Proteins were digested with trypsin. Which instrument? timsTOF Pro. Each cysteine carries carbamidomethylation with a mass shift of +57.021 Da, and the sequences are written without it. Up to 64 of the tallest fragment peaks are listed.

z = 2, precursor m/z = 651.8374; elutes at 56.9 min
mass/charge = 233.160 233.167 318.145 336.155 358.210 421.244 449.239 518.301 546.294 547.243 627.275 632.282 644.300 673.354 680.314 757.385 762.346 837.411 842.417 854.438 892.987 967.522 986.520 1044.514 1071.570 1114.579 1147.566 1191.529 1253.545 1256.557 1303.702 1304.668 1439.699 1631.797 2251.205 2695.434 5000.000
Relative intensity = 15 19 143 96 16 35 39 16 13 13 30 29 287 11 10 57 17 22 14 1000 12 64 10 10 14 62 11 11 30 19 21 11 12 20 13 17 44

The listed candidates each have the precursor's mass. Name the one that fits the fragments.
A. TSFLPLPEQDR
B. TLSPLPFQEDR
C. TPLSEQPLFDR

Pick A, TSFLPLPEQDR. Count the b and y ions that match: 9 for A, 1 for B and 0 for C.

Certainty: 0.99
Fragment ions:
547.243 y4
644.300 y5
757.385 y6
854.438 y7
967.522 y8
1114.579 y9
336.155 b3
449.239 b4
546.294 b5
627.275 y5-NH3
837.411 y7-NH3
318.145 b3-H2O
421.244 a4
518.301 a5
358.210 internal-FLP